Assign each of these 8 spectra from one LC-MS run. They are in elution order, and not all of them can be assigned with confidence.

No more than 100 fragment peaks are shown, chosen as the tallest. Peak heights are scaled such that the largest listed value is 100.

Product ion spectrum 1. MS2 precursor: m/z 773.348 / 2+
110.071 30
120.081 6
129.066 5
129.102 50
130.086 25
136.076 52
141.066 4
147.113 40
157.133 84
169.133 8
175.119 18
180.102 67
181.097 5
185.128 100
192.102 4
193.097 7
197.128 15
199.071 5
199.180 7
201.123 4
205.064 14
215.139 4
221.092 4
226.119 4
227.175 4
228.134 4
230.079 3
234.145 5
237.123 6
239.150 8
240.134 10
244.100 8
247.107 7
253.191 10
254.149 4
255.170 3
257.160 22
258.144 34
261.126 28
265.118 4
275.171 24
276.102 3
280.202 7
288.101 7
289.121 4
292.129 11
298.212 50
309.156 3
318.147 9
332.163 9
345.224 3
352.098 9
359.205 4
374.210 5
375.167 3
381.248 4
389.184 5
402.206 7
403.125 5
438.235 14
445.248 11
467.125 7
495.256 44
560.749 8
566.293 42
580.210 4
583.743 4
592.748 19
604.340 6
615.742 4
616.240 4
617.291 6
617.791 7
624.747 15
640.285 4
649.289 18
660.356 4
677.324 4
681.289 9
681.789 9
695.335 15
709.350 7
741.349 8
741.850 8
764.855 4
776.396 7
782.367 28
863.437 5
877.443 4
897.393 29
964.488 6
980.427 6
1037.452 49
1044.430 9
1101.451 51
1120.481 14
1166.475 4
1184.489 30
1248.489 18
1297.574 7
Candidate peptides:
1) ALIM[Oxidation]GM[Oxidation]DSEAGYQK [99%]
Modified residues: oxidation on M4 and oxidation on M6
Monoisotopic mass: 1544.6851 Da
Matched intensity: 73%
Observed mass: 1544.681 Da
Annotation: 147.113 y1, 275.171 y2, 438.235 y3, 495.256 y4, 566.293 y5, 695.335 y6, 782.367 y7, 897.393 y8, 1044.430 y9, 1101.451 y10, 1248.489 y11, 624.747 y11^2, 681.289 y12^2, 185.128 b2, 298.212 b3, 445.248 b4, 129.102 y1-H2O, 130.086 y1-NH3, 257.160 y2-H2O, 258.144 y2-NH3, 677.324 y6-H2O, 980.427 y9-CH4SO, 1037.452 y10-CH4SO, 1184.489 y11-CH4SO, 592.748 y11-CH4SO^2, 615.742 y11-H2O^2, 1297.574 y12-CH4SO, 649.289 y12-CH4SO^2, 280.202 b3-H2O, 381.248 b4-CH4SO, 157.133 a2, 741.349 precursor-CH4SO^2, 129.066 int AG, 193.097 int GY-CO, 199.180 int LI-CO, 205.064 int M[Oxidation]G, 221.092 int GY, 227.175 int LI, 261.126 int IM[Oxidation], 292.129 int YQ, 318.147 int IM[Oxidation]G, 352.098 int M[Oxidation]GM[Oxidation], 374.210 int LIM[Oxidation], 467.125 int M[Oxidation]GM[Oxidation]D, 136.076 imm. Y, 616.240 y11-H2O^2 isotope, 681.789 y12^2 isotope, 741.850 precursor-CH4SO^2 isotope

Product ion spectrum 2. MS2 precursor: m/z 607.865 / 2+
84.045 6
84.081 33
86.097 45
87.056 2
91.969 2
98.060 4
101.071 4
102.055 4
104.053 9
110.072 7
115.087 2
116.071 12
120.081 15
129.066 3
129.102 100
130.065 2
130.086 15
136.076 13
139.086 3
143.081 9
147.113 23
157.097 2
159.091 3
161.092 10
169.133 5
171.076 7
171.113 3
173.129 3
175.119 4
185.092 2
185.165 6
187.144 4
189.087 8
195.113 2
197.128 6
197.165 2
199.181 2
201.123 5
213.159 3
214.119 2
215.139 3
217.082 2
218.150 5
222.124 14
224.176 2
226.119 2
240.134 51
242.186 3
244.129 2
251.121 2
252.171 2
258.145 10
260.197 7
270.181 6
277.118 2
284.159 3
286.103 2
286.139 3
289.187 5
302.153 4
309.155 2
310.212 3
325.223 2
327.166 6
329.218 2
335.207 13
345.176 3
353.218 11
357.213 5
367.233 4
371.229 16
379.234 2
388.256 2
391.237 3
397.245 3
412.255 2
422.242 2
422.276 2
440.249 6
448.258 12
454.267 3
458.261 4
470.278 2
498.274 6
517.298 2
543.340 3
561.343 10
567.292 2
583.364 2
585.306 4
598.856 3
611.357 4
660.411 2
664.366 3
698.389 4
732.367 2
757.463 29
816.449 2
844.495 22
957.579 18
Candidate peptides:
1) EKLSPVLGMIK [99%]
Modified residues: none
Monoisotopic mass: 1213.7104 Da
Matched intensity: 69%
Observed mass: 1213.715 Da
Annotation: 147.113 y1, 260.197 y2, 391.237 y3, 448.258 y4, 561.343 y5, 660.411 y6, 757.463 y7, 379.234 y7^2, 844.495 y8, 957.579 y9, 543.340 y10^2, 258.145 b2, 371.229 b3, 458.261 b4, 129.102 y1-H2O, 130.086 y1-NH3, 242.186 y2-H2O, 240.134 b2-H2O, 353.218 b3-H2O, 440.249 b4-H2O, 102.055 a1, 598.856 precursor-H2O^2, 157.097 int SP-CO, 169.133 int PV-CO, 171.113 int LG, 173.129 int LS-CO, 185.092 int SP, 185.165 int VL-CO, 197.128 int PV, 201.123 int LS, 213.159 int VL, 270.181 int VLG, 284.159 int SPV, 302.153 int LGM, 310.212 int PVL, 329.218 int KLS, 367.233 int PVLG, 397.245 int LSPV, 498.274 int PVLGM, 611.357 int PVLGMI, 84.045 imm. E-H2O, 84.081 imm. K-NH3, 86.097 imm. L/I, 104.053 imm. M

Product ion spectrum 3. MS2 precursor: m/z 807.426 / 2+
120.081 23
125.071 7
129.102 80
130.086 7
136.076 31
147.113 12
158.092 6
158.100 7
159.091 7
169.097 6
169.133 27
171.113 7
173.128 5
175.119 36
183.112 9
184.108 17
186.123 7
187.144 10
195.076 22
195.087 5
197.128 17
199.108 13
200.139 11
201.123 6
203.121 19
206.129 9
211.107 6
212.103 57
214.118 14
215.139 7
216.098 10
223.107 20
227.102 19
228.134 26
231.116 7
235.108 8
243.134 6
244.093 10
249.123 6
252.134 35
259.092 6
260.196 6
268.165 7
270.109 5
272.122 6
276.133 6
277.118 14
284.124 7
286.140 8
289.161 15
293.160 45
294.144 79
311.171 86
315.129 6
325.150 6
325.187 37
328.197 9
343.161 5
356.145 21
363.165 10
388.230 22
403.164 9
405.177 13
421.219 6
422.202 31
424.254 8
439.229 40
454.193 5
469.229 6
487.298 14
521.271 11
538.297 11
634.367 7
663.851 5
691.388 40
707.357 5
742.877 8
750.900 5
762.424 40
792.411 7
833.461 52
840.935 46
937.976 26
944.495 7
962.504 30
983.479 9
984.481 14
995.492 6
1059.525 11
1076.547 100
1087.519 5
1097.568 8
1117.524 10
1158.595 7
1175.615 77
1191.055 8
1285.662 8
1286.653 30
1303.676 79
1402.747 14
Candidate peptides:
1) NPVQVNEAAGFVVNR [99%]
Modified residues: none
Monoisotopic mass: 1612.8322 Da
Matched intensity: 66%
Observed mass: 1612.837 Da
Annotation: 175.119 y1, 289.161 y2, 388.230 y3, 487.298 y4, 634.367 y5, 691.388 y6, 762.424 y7, 833.461 y8, 962.504 y9, 1076.547 y10, 1175.615 y11, 1303.676 y12, 1402.747 y13, 212.103 b2, 311.171 b3, 439.229 b4, 538.297 b5, 158.092 y1-NH3, 944.495 y9-H2O, 1059.525 y10-NH3, 1158.595 y11-NH3, 1285.662 y12-H2O, 1286.653 y12-NH3, 195.076 b2-NH3, 293.160 b3-H2O, 294.144 b3-NH3, 421.219 b4-H2O, 422.202 b4-NH3, 521.271 b5-NH3, 184.108 a2, 169.133 int PV-CO, 186.123 int VN-CO, 197.128 int PV, 200.139 int VQ-CO, 214.118 int VN, 216.098 int NE-CO, 228.134 int VQ, 244.093 int NE, 272.122 int EAA, 276.133 int AGF, 315.129 int NEA, 325.150 int VNE-H2O, 325.187 int PVQ, 343.161 int VNE, 424.254 int PVQV, 120.081 imm. F

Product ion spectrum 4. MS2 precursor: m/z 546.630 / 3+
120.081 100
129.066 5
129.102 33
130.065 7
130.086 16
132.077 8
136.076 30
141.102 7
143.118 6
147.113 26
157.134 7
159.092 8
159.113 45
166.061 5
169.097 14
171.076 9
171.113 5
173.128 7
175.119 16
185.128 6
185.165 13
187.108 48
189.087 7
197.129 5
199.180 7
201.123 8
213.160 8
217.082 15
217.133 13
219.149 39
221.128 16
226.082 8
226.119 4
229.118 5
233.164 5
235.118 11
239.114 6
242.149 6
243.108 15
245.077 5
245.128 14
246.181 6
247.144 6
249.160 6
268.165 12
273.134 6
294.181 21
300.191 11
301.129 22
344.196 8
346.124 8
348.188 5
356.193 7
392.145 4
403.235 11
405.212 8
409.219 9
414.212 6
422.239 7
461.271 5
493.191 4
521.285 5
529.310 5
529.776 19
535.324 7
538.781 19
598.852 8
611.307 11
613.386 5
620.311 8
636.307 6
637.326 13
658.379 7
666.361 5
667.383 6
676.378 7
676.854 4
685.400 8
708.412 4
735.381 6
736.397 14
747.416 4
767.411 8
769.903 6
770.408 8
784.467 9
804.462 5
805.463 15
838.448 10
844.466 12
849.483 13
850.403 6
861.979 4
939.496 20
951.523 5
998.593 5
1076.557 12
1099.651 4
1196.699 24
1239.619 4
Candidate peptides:
1) VSVIYHTATMLQFK [99%]
Modified residues: none
Monoisotopic mass: 1636.8647 Da
Matched intensity: 51%
Observed mass: 1636.868 Da
Annotation: 147.113 y1, 294.181 y2, 422.239 y3, 535.324 y4, 268.165 y4^2, 666.361 y5, 767.411 y6, 838.448 y7, 939.496 y8, 1076.557 y9, 538.781 y9^2, 1239.619 y10, 620.311 y10^2, 676.854 y11^2, 769.903 y13^2, 187.108 b2, 129.102 y1-H2O, 130.086 y1-NH3, 405.212 y3-NH3, 529.776 y9-H2O^2, 611.307 y10-H2O^2, 169.097 b2-H2O, 159.113 a2, 185.165 int VI-CO, 213.160 int VI, 239.114 int HT, 242.149 int LQ, 273.134 int YH-CO, 300.191 int SVI, 301.129 int YH, 414.212 int IYH, 120.081 imm. F, 136.076 imm. Y, 770.408 y13^2 isotope

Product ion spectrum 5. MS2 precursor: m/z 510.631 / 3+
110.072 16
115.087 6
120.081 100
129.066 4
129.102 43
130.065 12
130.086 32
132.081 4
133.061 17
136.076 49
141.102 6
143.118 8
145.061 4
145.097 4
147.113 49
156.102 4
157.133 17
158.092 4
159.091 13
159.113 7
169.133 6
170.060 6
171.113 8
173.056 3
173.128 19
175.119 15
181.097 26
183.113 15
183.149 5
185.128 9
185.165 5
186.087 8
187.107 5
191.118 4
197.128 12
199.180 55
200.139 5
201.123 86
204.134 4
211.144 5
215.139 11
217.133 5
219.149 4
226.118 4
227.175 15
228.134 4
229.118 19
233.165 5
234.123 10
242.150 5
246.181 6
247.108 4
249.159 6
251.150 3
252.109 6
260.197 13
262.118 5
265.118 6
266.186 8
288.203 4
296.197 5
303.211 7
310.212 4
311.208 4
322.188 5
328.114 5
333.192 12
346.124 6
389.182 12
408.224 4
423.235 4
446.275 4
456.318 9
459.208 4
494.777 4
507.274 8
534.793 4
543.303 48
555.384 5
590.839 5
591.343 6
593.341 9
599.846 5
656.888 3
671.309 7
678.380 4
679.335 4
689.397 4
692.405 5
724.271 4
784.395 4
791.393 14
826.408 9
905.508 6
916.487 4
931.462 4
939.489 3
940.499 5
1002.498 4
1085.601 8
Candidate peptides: no reliable match
Observed mass: 1528.871 Da

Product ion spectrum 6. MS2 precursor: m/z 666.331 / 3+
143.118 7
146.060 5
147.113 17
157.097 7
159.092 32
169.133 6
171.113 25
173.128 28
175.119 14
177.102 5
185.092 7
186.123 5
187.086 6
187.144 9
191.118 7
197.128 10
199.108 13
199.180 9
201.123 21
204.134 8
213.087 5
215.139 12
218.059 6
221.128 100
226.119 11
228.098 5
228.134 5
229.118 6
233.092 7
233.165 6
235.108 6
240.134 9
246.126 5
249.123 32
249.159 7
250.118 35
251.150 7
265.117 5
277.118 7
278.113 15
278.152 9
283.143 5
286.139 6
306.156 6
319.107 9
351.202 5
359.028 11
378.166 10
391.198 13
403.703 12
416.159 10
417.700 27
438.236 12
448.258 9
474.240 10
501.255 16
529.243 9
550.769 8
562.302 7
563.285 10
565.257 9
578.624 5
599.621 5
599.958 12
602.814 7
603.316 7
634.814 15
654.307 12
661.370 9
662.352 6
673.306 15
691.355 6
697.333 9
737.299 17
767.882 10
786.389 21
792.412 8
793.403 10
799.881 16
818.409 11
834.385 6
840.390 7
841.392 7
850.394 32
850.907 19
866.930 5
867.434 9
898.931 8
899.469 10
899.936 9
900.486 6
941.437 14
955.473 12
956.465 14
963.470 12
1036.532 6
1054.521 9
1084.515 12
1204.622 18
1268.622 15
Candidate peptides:
1) ISPTGC[Carbamidomethyl]LPAHLLGDM[Oxidation]WGR [98%]
Modified residues: carbamidomethylation on C6 and oxidation on M15
Monoisotopic mass: 1995.9659 Da
Matched intensity: 36%
Observed mass: 1995.971 Da
Annotation: 175.119 y1, 565.257 y4, 737.299 y6, 850.394 y7, 963.470 y8, 550.769 y9^2, 1268.622 y11, 634.814 y11^2, 691.355 y12^2, 799.881 y14^2, 898.931 y16^2, 599.621 y16^3, 201.123 b2, 501.255 y4-CH4SO, 673.306 y6-CH4SO, 786.389 y7-CH4SO, 899.469 y8-CH4SO, 1036.532 y9-CH4SO, 1204.622 y11-CH4SO, 602.814 y11-CH4SO^2, 767.882 y14-CH4SO^2, 841.392 y15-H2O^2, 866.930 y16-CH4SO^2, 438.236 b5-H2O, 173.128 a2, 286.139 int SPT, 306.156 int PAH, 319.107 int TGC[Carbamidomethyl], 416.159 int PTGC[Carbamidomethyl], 529.243 int PTGC[Carbamidomethyl]L, 159.092 imm. W, 603.316 y11-CH4SO^2 isotope, 867.434 y16-CH4SO^2 isotope

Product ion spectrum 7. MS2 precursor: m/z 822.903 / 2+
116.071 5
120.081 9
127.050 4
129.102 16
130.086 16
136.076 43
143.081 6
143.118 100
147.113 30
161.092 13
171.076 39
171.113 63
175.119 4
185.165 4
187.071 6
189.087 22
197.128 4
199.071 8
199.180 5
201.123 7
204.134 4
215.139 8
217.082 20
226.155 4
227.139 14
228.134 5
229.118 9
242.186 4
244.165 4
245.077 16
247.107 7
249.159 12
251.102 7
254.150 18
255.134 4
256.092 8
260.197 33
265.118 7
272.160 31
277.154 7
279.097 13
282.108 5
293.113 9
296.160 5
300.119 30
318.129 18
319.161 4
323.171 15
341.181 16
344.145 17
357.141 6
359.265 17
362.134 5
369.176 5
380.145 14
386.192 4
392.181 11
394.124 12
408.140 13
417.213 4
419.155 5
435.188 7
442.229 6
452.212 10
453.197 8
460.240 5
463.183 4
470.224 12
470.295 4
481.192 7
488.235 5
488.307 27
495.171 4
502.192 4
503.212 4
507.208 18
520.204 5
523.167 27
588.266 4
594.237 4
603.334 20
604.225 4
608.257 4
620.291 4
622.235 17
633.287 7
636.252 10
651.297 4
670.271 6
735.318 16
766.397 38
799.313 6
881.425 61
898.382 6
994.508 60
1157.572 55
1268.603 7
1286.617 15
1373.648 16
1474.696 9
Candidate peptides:
1) GITSEYLDYDEVIK [99%]
Modified residues: none
Monoisotopic mass: 1643.7930 Da
Matched intensity: 80%
Observed mass: 1643.791 Da
Annotation: 147.113 y1, 260.197 y2, 359.265 y3, 488.307 y4, 603.334 y5, 766.397 y6, 881.425 y7, 994.508 y8, 1157.572 y9, 1286.617 y10, 1373.648 y11, 1474.696 y12, 171.113 b2, 272.160 b3, 488.235 b5, 651.297 b6, 129.102 y1-H2O, 130.086 y1-NH3, 242.186 y2-H2O, 470.295 y4-H2O, 1268.603 y10-H2O, 254.150 b3-H2O, 341.181 b4-H2O, 470.224 b5-H2O, 633.287 b6-H2O, 143.118 a2, 244.165 a3, 460.240 a5, 161.092 int TS-CO, 171.076 int TS-H2O, 189.087 int TS, 197.128 int IT-H2O, 199.071 int SE-H2O, 201.123 int LD-CO, 215.139 int IT, 217.082 int SE, 229.118 int LD, 245.077 int DE, 249.159 int YL-CO, 251.102 int DY-CO, 265.118 int EY-CO, 277.154 int YL, 279.097 int DY, 293.113 int EY, 300.119 int TSE-H2O, 318.129 int TSE, 344.145 int DEV, 362.134 int SEY-H2O, 380.145 int SEY, 392.181 int YLD, 394.124 int DYD, 408.140 int YDE, 481.192 int TSEY, 507.208 int LDYD, 523.167 int DYDE, 136.076 imm. Y

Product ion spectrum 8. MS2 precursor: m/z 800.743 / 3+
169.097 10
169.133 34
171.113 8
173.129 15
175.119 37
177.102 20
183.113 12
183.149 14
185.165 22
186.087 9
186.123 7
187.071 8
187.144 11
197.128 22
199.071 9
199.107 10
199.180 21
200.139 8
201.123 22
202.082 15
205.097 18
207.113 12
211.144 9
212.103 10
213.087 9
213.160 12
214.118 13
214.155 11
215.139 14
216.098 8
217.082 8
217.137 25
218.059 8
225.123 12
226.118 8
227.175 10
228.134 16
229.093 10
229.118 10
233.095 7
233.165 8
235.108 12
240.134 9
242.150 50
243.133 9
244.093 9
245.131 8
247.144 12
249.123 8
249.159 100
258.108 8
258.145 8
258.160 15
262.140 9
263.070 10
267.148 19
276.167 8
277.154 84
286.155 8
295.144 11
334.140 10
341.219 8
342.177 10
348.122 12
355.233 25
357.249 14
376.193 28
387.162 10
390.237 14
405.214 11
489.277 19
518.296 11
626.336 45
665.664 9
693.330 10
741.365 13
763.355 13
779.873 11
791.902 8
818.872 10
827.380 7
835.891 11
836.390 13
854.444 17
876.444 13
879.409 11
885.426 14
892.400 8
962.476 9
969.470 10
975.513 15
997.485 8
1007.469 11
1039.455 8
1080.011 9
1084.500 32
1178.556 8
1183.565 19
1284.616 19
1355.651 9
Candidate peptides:
1) YLIQLVNSNATVDDIDHLSNR [99%]
Modified residues: none
Monoisotopic mass: 2399.2081 Da
Matched intensity: 37%
Observed mass: 2399.207 Da
Annotation: 175.119 y1, 376.193 y3, 489.277 y4, 626.336 y5, 741.365 y6, 854.444 y7, 969.470 y8, 1084.500 y9, 1183.565 y10, 1284.616 y11, 1355.651 y12, 835.891 y15^2, 885.426 y16^2, 277.154 b2, 390.237 b3, 518.296 b4, 827.380 y15-NH3^2, 997.485 y18-NH3^2, 249.159 a2, 341.219 int QLV, 355.233 int LIQ, 387.162 int NSNA, 836.390 y15^2 isotope

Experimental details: Enzymatic digestion was performed using trypsin. MS/MS on Q Exactive, fragmentation by HCD.